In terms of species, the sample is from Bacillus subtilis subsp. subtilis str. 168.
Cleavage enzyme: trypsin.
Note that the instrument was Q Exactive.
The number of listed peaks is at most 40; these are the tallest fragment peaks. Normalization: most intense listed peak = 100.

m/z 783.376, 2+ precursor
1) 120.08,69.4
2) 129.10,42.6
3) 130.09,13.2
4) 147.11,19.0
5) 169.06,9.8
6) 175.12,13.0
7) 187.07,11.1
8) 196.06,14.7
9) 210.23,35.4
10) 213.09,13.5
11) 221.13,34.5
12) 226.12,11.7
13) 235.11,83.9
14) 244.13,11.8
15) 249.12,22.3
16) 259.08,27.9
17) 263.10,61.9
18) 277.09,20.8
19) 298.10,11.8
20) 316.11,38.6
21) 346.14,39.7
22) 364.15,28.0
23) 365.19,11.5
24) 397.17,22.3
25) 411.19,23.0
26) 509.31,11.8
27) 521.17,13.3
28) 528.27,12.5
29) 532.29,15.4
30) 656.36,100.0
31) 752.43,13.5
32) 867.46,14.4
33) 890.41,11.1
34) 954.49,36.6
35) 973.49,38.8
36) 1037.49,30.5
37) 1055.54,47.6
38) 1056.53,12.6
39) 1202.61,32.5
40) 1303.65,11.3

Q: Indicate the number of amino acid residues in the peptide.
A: Peptide length = 14 residues.

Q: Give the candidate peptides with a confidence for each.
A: DFTFTSDSGVFSKK - 99%

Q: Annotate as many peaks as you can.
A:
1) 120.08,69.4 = immonium F
2) 129.10,42.6 = y1-H2O+
3) 130.09,13.2 = y1-NH3+
4) 147.11,19.0 = y1+
5) 169.06,9.8 = unassigned
6) 175.12,13.0 = unassigned
7) 187.07,11.1 = unassigned
8) 196.06,14.7 = unassigned
9) 210.23,35.4 = unassigned
10) 213.09,13.5 = unassigned
11) 221.13,34.5 = internal FT-CO
12) 226.12,11.7 = internal SGV-H2O
13) 235.11,83.9 = a2+
14) 244.13,11.8 = internal SGV
15) 249.12,22.3 = internal FT
16) 259.08,27.9 = unassigned
17) 263.10,61.9 = b2+
18) 277.09,20.8 = unassigned
19) 298.10,11.8 = unassigned
20) 316.11,38.6 = unassigned
21) 346.14,39.7 = b3-H2O+
22) 364.15,28.0 = b3+
23) 365.19,11.5 = unassigned
24) 397.17,22.3 = unassigned
25) 411.19,23.0 = unassigned
26) 509.31,11.8 = y4+
27) 521.17,13.3 = unassigned
28) 528.27,12.5 = y10++
29) 532.29,15.4 = unassigned
30) 656.36,100.0 = unassigned
31) 752.43,13.5 = y7+
32) 867.46,14.4 = y8+
33) 890.41,11.1 = unassigned
34) 954.49,36.6 = y9+
35) 973.49,38.8 = unassigned
36) 1037.49,30.5 = unassigned
37) 1055.54,47.6 = y10+
38) 1056.53,12.6 = unassigned
39) 1202.61,32.5 = y11+
40) 1303.65,11.3 = y12+

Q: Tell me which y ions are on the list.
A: y1, y4, y7, y8, y9, y10, y11 and y12.

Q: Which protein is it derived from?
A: Uncharacterized protein YbxB (ybxB, P37872), residues 27 to 40.

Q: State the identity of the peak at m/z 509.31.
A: The ion observed at m/z 509.31 is y4+. It represents the last 4 residues (FSKK), charge 1+.

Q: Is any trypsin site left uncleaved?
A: 1; cleavage was missed after K13.